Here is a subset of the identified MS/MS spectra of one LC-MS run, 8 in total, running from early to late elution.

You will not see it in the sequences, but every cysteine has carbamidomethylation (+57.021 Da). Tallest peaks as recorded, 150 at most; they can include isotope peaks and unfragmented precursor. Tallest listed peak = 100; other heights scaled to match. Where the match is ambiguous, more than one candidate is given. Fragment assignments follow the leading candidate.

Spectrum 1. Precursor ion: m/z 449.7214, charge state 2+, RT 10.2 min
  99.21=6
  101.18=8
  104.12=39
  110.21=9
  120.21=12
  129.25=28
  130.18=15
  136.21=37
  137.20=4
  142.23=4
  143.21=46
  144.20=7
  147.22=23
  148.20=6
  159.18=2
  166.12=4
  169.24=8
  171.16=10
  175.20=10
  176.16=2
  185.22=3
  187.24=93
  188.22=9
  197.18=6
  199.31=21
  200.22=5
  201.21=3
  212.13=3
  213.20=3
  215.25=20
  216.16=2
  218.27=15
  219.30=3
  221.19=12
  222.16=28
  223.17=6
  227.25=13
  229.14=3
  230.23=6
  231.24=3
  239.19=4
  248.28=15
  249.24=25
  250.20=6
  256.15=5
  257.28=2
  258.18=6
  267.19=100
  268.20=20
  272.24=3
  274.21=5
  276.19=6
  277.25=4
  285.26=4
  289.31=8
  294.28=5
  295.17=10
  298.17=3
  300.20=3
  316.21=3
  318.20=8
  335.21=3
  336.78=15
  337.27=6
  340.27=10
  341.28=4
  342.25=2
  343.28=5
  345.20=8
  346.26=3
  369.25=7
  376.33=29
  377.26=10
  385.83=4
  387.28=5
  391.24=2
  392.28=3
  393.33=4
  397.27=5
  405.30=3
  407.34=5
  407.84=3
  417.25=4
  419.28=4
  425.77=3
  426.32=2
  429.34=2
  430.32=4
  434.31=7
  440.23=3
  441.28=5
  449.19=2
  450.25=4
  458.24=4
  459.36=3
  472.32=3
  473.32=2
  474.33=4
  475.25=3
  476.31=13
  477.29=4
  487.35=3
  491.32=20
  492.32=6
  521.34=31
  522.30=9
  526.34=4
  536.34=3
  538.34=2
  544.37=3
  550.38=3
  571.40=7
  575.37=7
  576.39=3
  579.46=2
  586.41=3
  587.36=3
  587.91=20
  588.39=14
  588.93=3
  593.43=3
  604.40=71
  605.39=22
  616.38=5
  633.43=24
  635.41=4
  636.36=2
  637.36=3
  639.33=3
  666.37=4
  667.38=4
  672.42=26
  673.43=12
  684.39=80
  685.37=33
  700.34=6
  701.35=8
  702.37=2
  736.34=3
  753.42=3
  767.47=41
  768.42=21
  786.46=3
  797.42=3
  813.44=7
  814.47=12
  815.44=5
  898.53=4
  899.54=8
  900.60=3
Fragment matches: y1 +K at 147.22, y2 +A at 218.27, y3 +A at 289.31, y4 +S at 376.33, y5 +D at 491.32, y6 +L at 604.40, y7 +Y at 767.47, b2 +MY at 295.17, y1-H2O at 129.25, y3-NH3 at 272.24, y5-NH3 at 474.33, y6-H2O at 586.41, a2 at 267.19, imm(Y) at 136.21, y4 M+1 at 377.26, y5 M+1 at 492.32, y6 M+1 at 605.39, y7 M+1 at 768.42
Candidate: MYLDSAAK
Match confidence: confident
Mods: none | Molecular formula: C39H63N9O13S | Mass error: +1.8 ppm | Residues the ladder does not order: none

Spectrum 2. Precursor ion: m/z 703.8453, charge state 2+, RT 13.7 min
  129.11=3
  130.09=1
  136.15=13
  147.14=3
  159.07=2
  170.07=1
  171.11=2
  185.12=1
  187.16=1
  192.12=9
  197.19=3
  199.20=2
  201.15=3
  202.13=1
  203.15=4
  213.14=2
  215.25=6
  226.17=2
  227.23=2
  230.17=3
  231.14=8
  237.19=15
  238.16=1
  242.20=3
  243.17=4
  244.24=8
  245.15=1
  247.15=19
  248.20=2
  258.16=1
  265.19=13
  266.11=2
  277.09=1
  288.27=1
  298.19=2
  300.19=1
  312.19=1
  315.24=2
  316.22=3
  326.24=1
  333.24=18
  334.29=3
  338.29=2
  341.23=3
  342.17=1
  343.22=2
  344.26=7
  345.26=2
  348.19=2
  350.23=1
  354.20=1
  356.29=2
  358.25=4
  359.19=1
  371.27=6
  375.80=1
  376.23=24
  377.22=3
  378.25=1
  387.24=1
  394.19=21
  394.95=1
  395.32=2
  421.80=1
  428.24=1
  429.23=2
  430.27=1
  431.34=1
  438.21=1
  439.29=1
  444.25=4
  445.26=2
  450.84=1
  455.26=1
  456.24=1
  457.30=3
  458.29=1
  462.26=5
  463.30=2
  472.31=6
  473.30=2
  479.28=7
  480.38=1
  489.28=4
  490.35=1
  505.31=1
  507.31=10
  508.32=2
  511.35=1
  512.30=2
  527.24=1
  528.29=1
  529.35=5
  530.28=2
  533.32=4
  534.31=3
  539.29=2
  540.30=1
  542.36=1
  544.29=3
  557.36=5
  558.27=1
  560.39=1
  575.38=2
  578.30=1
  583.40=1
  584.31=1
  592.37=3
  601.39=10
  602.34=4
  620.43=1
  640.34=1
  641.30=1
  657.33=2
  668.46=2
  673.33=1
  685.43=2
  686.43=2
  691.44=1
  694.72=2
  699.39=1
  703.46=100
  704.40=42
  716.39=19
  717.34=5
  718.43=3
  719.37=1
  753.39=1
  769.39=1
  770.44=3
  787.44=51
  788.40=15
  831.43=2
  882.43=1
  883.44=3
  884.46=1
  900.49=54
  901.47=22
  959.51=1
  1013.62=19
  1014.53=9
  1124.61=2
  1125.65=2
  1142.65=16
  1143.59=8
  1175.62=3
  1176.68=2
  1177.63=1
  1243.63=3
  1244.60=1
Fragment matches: y1 +K at 147.14, y2 +P at 244.24, y3 +N at 358.25, y4 +N at 472.31, y5 +E at 601.39, y6 +D at 716.39, y7 +A at 787.44, y8 +L at 900.49, y9 +I at 1013.62, y10 +E at 1142.65, b2 +YT at 265.19, b3 +E at 394.19, b4 +I at 507.31, b5 +L at 620.43, b6 +A at 691.44, y2-H2O at 226.17, y3-NH3 at 341.23, y4-NH3 at 455.26, y6-NH3 at 699.39, y7-NH3 at 770.44, y8-NH3 at 883.44, y10-H2O at 1124.61, y10-NH3 at 1125.65, b2-H2O at 247.15, b3-H2O at 376.23, b4-H2O at 489.28, a2 at 237.19, a4 at 479.28, a5 at 592.37, y3 M+1 at 359.19, y4 M+1 at 473.30, b4-H2O M+1 at 490.35, b4 M+1 at 508.32, y6 M+1 at 717.34, y8-NH3 M+1 at 884.46, y8 M+1 at 901.47, y9 M+1 at 1014.53, y10 M+1 at 1143.59
Candidate: YTEILADENNPK
Match confidence: confident
Mods: none | Molecular formula: C61H95N15O23 | Mass error: +2.5 ppm | Residues the ladder does not order: Y1-T2

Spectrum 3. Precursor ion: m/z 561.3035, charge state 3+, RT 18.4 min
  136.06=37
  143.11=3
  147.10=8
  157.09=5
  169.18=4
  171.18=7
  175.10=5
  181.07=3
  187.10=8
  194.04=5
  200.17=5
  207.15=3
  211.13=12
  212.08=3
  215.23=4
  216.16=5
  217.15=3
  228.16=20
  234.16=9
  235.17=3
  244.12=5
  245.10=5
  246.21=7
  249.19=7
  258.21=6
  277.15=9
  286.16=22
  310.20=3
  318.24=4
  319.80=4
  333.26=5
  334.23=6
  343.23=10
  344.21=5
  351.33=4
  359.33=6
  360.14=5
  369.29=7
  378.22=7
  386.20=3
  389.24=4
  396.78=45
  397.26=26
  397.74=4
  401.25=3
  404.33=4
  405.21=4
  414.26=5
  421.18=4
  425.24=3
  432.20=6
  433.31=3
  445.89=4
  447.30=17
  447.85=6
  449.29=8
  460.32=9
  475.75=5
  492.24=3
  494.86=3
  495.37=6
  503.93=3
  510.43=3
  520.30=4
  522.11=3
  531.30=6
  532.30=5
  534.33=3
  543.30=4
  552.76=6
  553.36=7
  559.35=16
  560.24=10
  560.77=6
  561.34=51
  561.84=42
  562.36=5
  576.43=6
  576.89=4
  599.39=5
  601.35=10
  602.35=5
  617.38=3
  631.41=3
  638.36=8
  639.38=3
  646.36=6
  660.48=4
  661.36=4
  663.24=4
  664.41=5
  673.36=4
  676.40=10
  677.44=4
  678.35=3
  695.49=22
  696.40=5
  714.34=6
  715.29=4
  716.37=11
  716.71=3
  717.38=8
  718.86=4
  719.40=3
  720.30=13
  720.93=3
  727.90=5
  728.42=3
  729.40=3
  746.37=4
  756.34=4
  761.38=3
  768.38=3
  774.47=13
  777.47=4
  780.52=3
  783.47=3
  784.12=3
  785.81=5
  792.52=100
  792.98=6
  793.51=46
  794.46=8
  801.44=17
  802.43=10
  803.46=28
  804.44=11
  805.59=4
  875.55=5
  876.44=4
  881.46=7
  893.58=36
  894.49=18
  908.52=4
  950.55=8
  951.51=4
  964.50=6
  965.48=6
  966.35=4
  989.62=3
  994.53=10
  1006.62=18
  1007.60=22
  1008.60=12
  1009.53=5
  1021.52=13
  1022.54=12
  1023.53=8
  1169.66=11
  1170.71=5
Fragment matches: y1 +K at 147.10, y2 +S at 234.16, y3 +V at 333.26, y4 +A at 404.33, y6 +PH at 638.36, y7 +G at 695.49, y8 +P at 792.52, y8²⁺ at 396.78, y9 +T at 893.58, y9²⁺ at 447.30, y10 +L at 1006.62, y11 +Y at 1169.66, b2 +VQ at 228.16, b3 +D at 343.23, b6 +GLY at 676.40, y8-H2O at 774.47, b2-NH3 at 211.13, a2 at 200.17, imm(Y) at 136.06, y6 M+1 at 639.38, y7 M+1 at 696.40, y9 M+1 at 894.49, y11 M+1 at 1170.71
Candidate: VQDGLYLTPGPHAVSK
Match confidence: confident
Mods: none | Molecular formula: C76H120N20O23 | Mass error: +3.1 ppm | Residues the ladder does not order: V1-Q2, G4-L5, P11-H12

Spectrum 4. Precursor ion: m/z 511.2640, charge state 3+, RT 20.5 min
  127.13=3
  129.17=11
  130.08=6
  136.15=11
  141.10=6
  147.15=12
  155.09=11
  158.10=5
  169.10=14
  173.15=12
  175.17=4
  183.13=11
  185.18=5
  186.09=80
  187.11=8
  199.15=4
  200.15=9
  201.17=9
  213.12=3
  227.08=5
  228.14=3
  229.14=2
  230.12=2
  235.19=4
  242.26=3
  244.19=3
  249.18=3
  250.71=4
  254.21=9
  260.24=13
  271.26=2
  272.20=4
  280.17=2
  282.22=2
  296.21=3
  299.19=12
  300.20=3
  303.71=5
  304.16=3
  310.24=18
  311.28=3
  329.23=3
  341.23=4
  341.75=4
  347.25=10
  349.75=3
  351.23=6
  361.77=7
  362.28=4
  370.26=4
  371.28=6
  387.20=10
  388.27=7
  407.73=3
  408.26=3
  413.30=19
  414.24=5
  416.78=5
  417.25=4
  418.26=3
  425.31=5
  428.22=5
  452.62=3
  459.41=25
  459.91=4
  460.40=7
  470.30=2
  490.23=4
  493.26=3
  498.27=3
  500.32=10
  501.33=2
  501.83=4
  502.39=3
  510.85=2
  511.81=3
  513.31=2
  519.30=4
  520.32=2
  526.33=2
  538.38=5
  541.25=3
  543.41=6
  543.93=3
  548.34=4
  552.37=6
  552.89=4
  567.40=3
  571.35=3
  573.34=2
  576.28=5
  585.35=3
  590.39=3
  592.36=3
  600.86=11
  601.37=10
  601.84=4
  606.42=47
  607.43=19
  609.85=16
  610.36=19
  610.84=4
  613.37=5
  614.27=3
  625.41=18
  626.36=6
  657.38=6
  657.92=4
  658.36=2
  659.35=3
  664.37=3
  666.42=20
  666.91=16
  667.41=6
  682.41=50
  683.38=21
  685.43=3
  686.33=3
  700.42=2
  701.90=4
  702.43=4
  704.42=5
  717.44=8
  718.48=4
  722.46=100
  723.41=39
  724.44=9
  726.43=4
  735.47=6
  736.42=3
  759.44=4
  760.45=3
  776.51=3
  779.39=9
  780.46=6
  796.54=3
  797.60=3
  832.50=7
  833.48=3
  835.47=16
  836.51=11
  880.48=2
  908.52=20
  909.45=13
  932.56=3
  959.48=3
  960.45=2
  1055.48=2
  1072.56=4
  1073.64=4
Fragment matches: y1 +K at 147.15, y2 +L at 260.24, y4 +AQ at 459.41, y5 +F at 606.42, y6 +E at 735.47, y7 +P at 832.50, y10²⁺ +DRD at 609.85, y11²⁺ +L at 666.42, b5 at 585.35, b6 +D at 700.42, y1-H2O at 129.17, y10-H2O²⁺ at 600.86, b2-H2O at 183.13, b6-H2O at 682.41, b7-H2O at 779.39, b8-H2O at 908.52, a2 at 173.15, y5 M+1 at 607.43, b6-H2O M+1 at 683.38, y6 M+1 at 736.42, y7 M+1 at 833.48, b8-H2O M+1 at 909.45
Candidate: EALDRDPEFAQLK
Match confidence: confident
Mods: none | Molecular formula: C67H106N18O23 | Mass error: +1.5 ppm | Residues the ladder does not order: E1-A2, D4-R5, A10-Q11

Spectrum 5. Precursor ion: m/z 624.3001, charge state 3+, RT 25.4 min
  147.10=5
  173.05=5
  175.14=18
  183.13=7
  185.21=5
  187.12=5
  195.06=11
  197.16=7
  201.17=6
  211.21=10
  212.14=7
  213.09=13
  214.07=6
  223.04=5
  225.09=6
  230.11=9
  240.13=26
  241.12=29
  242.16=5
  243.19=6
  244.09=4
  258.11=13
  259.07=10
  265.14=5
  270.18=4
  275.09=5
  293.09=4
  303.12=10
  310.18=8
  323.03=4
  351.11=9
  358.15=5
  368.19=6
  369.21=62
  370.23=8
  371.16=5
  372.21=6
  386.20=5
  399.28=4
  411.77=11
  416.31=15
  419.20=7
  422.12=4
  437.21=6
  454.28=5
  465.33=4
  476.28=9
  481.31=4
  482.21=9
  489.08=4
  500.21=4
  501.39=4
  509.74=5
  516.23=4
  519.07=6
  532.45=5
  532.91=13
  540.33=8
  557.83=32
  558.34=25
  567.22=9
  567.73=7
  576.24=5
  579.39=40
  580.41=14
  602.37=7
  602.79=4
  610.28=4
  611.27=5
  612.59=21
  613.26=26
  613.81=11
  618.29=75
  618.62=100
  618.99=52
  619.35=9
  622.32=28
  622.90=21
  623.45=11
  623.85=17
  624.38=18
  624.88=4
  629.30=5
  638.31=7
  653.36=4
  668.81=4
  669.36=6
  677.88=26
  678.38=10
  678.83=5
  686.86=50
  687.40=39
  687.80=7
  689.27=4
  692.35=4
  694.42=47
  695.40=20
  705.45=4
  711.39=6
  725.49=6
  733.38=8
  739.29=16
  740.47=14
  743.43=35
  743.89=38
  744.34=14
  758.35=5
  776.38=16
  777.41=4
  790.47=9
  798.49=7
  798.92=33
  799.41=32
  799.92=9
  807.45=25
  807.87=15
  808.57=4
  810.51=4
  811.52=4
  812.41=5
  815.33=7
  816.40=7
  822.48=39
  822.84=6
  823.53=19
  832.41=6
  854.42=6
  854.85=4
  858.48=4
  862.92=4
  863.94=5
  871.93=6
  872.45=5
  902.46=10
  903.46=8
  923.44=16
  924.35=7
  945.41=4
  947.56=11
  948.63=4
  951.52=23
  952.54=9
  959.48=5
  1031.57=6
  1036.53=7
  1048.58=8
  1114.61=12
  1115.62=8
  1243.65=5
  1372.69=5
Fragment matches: y1 +R at 175.14, y2 +Q at 303.12, y3 +L at 416.31, y4 +Y at 579.39, y5 +D at 694.42, y6 +K at 822.48, y6²⁺ at 411.77, y7 +E at 951.52, y7²⁺ at 476.28, y8 +Y at 1114.61, y8²⁺ at 557.83, y9 +E at 1243.65, y10 +E at 1372.69, y10²⁺ at 686.86, y11²⁺ +L at 743.43, y12²⁺ +Q at 807.45, b2 +QE at 258.11, b3 +Q at 386.20, b2-H2O at 240.13, b2-NH3 at 241.12, b3-NH3 at 369.21, b4-H2O at 481.31, b4-NH3 at 482.21, b6-H2O at 739.29, b7-H2O at 902.46, a2 at 230.11, parent-H2O³⁺ at 618.62, b3-NH3 M+1 at 370.23, y4 M+1 at 580.41, y5 M+1 at 695.40, y7 M+1 at 952.54, y8 M+1 at 1115.62
Candidate: QEQLEEYEKDYLQR
Match confidence: confident
Mods: none | Molecular formula: C81H123N21O30 | Mass error: +2.1 ppm | Residues the ladder does not order: Q1-E2

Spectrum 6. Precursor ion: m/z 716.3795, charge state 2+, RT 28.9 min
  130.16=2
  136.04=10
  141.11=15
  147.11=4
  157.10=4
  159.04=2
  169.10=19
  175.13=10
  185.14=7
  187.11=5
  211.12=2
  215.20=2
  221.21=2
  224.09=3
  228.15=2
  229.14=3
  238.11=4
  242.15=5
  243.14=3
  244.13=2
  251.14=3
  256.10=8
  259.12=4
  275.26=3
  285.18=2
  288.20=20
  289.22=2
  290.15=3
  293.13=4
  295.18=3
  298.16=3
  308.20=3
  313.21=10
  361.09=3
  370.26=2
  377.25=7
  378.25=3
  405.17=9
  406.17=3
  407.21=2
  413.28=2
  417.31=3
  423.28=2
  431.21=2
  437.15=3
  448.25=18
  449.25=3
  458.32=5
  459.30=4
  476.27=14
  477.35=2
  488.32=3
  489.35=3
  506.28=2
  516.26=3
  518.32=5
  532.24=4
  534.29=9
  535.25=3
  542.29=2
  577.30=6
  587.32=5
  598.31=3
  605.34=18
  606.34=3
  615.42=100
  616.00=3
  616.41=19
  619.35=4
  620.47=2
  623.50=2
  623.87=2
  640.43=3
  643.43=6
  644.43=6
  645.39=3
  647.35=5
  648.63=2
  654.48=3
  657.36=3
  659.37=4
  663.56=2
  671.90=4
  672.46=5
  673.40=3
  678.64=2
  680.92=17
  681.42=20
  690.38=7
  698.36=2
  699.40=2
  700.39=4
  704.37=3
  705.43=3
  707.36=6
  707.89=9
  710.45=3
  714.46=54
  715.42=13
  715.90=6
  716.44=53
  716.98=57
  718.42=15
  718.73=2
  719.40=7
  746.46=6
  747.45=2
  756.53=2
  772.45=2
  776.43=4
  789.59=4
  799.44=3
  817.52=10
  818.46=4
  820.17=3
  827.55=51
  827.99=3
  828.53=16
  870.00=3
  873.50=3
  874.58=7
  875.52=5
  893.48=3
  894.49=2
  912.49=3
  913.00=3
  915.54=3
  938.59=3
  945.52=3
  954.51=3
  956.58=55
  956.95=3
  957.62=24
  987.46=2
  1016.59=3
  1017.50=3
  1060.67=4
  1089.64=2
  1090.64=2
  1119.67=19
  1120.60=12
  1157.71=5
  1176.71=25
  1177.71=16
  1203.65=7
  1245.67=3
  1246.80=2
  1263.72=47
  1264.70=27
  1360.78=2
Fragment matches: y1 +R at 175.13, y2 +L at 288.20, y3 +E at 417.31, y4 +T at 518.32, y5 +P at 615.42, y7 +IV at 827.55, y8 +E at 956.58, y9 +Y at 1119.67, y10 +G at 1176.71, y11 +S at 1263.72, y12 +P at 1360.78, y12²⁺ at 680.92, b2 +AP at 169.10, b3 +S at 256.10, b4 +G at 313.21, b5 +Y at 476.27, b6 +E at 605.34, b7 +I at 718.42, b8 +V at 817.52, y8-H2O at 938.59, y11-H2O at 1245.67, b3-H2O at 238.11, b4-H2O at 295.18, b5-H2O at 458.32, b6-H2O at 587.32, b7-H2O at 700.39, b8-H2O at 799.44, a2 at 141.11, a3 at 228.15, a4 at 285.18, a5 at 448.25, imm(Y) at 136.04, b5 M+1 at 477.35, b6 M+1 at 606.34, b8 M+1 at 818.46, y9 M+1 at 1120.60, y10 M+1 at 1177.71, y11-H2O M+1 at 1246.80, y11 M+1 at 1264.70
Candidate: APSGYEIVPTELR
Match confidence: confident
Mods: none | Molecular formula: C64H102N16O21 | Mass error: +2.7 ppm | Residues the ladder does not order: none

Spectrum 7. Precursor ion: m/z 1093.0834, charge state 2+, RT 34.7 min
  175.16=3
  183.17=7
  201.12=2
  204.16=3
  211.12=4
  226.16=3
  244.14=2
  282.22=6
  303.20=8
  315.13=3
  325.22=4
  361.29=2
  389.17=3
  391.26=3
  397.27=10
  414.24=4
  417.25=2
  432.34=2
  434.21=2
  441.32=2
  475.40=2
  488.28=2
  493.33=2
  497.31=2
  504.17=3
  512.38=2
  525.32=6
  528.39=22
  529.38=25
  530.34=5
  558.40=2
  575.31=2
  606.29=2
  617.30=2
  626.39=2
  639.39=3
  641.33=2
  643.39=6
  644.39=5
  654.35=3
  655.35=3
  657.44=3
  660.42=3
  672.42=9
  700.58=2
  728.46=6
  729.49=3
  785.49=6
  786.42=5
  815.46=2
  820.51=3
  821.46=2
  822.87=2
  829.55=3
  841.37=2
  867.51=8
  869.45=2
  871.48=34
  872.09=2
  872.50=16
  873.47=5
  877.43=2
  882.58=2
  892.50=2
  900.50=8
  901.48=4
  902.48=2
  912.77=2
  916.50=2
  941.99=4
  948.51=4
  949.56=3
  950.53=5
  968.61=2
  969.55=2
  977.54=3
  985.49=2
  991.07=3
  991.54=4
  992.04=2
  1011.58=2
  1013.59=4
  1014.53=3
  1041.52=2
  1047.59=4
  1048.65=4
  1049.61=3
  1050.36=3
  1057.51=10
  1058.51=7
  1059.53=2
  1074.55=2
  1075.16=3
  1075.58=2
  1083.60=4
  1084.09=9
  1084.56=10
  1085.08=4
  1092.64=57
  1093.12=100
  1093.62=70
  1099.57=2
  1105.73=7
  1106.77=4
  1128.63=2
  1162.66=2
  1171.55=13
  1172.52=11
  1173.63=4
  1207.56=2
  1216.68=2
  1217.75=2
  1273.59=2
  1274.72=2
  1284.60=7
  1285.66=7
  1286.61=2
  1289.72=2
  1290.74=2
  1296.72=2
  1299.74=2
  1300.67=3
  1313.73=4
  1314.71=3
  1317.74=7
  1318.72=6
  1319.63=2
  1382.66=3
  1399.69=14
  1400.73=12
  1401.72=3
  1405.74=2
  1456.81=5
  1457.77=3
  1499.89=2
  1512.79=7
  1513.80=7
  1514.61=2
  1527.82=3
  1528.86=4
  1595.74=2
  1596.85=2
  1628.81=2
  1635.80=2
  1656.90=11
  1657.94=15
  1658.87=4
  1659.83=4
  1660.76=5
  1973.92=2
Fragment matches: y2 +GK at 204.16, y3 +V at 303.20, y5 +PQ at 528.39, y6 +E at 657.44, y8 +PI at 867.51, y9 +T at 968.61, y10 +M at 1099.57, y13 +PPY at 1456.81, y14²⁺ +L at 785.49, b3 +YPR at 417.25, b6 +PTL at 728.46, b10 at 1216.68, b11 +T at 1317.74, b13 +PI at 1527.82, b14 +E at 1656.90, b17²⁺ +PQV at 991.07, y4-NH3 at 414.24, y6-H2O at 639.39, y9-H2O at 950.53, b4-NH3 at 497.31, b11-H2O at 1299.74, b11-NH3 at 1300.67, a3 at 389.17, a6 at 700.58, a11 at 1289.72, a13 at 1499.89, parent-H2O²⁺ at 1083.60, b6 M+1 at 729.49, b10 M+1 at 1217.75, b11 M+1 at 1318.72, y13 M+1 at 1457.77, b13 M+1 at 1528.86
Candidate: YPRPTLPPYMTPIEPQVGK selected as M+1
Match confidence: probable
Mods: none | Molecular formula: C102H158N24O27S | Residues the ladder does not order: Y1-R3, P4-T5, P7-Y9, P12-I13, P15-Q16, G18-K19

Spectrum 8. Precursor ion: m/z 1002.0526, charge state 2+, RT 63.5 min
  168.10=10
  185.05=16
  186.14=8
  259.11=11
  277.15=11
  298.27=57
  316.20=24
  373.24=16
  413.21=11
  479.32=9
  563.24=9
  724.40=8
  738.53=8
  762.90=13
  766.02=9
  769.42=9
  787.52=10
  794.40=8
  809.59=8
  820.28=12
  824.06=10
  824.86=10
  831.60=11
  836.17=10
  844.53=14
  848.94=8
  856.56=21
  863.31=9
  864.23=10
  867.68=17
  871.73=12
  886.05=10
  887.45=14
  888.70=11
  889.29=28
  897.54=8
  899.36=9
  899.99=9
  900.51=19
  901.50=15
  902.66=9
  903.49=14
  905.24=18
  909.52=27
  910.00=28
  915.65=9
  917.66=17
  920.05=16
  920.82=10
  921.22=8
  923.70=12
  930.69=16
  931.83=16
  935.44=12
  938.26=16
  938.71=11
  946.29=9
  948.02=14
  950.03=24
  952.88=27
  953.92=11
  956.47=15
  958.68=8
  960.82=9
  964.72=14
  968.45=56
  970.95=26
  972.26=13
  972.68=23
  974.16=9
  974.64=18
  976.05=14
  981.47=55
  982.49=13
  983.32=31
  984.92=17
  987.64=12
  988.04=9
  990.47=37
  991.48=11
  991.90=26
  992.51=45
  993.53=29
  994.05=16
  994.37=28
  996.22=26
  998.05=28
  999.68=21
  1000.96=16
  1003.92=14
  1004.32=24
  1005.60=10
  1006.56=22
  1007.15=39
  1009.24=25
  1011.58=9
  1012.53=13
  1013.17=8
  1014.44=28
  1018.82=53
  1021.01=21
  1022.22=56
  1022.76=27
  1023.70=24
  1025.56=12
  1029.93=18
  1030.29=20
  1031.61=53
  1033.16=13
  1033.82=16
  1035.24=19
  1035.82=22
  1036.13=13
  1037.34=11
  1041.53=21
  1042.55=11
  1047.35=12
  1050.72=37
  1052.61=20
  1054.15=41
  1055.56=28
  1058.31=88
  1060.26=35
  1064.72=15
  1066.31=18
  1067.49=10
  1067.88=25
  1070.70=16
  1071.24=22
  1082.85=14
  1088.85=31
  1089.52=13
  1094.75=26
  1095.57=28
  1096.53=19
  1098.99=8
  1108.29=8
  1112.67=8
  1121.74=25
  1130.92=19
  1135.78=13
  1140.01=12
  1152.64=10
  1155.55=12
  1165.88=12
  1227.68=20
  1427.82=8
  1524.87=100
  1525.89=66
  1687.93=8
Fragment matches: y3 +PEK at 373.24, y7 at 787.52, y8 +L at 900.51, y9 +V at 999.68, y10 +L at 1112.67, y11 +D at 1227.68, y13 +SI at 1427.82, y14 +P at 1524.87, y15 +Y at 1687.93, b3 +TTL at 316.20, b4 +Y at 479.32, y7-H2O at 769.42, b2-H2O at 185.05, b3-H2O at 298.27, y14 M+1 at 1525.89
Candidate: TTLYPSIDLVLSVIDPEK
Match confidence: probable
Mods: none | Molecular formula: C92H151N19O30 | Mass error: +1.6 ppm | Residues the ladder does not order: T1-L3, S6-I7, S12-D15, P16-K18

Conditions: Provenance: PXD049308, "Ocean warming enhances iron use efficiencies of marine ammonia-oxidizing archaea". The sample originates from Nitrosopumilus maritimus SCM1. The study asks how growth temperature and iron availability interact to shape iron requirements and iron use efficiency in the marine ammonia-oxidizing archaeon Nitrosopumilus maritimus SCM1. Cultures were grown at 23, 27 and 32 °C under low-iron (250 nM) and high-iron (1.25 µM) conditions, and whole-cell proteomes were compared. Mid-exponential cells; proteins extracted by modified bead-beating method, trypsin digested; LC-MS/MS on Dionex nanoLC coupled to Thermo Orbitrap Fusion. Sample details: strain: SCM1; material: whole cells; medium: trace metal clean medium with 1 mM ammonia. enzyme=trypsin. Run on Orbitrap Fusion. The fragment scans are low resolution (about ±0.5 m/z).